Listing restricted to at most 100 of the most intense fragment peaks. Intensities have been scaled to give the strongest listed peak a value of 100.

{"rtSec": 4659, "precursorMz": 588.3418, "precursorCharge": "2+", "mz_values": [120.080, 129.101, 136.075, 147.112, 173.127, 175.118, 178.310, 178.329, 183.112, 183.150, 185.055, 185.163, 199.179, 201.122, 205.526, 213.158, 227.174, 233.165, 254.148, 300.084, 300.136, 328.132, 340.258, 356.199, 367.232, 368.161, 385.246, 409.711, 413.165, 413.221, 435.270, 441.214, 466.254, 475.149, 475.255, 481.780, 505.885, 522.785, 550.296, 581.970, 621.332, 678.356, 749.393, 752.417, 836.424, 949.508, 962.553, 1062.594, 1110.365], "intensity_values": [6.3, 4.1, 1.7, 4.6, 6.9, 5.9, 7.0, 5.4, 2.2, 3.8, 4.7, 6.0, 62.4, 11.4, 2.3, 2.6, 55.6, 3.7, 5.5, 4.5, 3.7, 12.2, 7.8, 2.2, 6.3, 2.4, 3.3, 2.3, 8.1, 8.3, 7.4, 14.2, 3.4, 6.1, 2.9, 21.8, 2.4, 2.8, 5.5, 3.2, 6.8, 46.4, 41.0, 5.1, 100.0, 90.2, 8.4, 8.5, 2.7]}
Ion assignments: 120.080 is imm. F, 173.127 is LS-CO internal, 175.118 is y1, 183.112 is LS-H2O internal, 199.179 is a2, 201.122 is LS internal, 227.174 is b2, 340.258 is b3, 385.246 is LLSA internal, 409.711 is y8-H2O++, 435.270 is y3, 466.254 is y9-H2O++, 475.255 is y9++, 550.296 is y4, 621.332 is y5, 678.356 is y6, 749.393 is y7, 836.424 is y8, 949.508 is y9, 1062.594 is y10
Ranking:
1) LLLSAGADIFR, 99%
Modified residues: none
Theoretical neutral mass: 1174.6710 Da
Mass error: -1.7 ppm
Share of listed intensity explained: 74%
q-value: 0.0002
Order not fixed by the main ion series: I9-F10

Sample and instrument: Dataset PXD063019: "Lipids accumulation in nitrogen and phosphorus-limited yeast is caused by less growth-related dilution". Organisms in this study: Yarrowia lipolytica and Rhodotorula toruloides. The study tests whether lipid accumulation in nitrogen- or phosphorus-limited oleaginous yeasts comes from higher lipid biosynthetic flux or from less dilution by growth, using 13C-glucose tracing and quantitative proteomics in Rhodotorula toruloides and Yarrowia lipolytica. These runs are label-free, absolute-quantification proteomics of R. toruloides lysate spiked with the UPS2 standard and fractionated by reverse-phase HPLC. Conditions of this sample: strain: IFO0880; material: cells; method: label-free data-dependent acquisition, Orbitrap Fusion Lumos. Digested with trypsin. The fragments were produced by HCD.